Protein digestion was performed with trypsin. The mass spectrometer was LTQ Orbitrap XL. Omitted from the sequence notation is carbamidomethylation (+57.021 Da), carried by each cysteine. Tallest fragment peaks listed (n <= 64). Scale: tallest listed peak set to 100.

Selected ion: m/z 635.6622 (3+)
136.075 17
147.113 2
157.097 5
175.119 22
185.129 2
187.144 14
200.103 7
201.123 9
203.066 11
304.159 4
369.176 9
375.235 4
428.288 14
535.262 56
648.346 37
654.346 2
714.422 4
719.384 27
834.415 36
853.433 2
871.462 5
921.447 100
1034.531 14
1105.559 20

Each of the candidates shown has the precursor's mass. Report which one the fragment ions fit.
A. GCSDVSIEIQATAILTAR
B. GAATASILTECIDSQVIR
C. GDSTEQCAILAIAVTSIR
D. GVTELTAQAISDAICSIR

Answer: D

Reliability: almost certain, 99%
What each peak is: 921.447 -> y8; 535.262 -> y4; 648.346 -> y5; 834.415 -> y7; 719.384 -> y6; 175.119 -> y1; 1105.559 -> y10; 1034.531 -> y9; 203.066 -> int(SD); 369.176 -> b4-H2O; 201.123 -> int(VT); 200.103 -> int(AQ); 157.097 -> b2; 871.462 -> b9; 375.235 -> y3; 853.433 -> b9-H2O; 654.346 -> b7-H2O; 185.129 -> int(AI)